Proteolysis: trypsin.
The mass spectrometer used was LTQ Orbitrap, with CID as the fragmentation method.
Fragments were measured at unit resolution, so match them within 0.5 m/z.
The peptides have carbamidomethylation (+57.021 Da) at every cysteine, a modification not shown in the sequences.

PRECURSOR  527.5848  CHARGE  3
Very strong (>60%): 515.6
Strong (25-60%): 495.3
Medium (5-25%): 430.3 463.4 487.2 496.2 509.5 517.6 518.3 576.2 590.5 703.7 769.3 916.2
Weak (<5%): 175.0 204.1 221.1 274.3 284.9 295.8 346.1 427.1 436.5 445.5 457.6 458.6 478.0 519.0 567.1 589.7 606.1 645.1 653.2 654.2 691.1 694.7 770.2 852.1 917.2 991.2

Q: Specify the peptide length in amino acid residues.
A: Its length is 15 residues.

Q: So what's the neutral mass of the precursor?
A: 1579.733 Da. Working: subtract the proton mass 1.00728 from the m/z, then multiply by 3.

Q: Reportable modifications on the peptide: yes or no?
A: No, none.

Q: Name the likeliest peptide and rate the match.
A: SSTAKDANDTCGVVR, probability 99%

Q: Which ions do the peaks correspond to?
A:
b14(2+) or y13(2+) 703.7
y4 430.3
b11(2+) 576.2
y2 274.3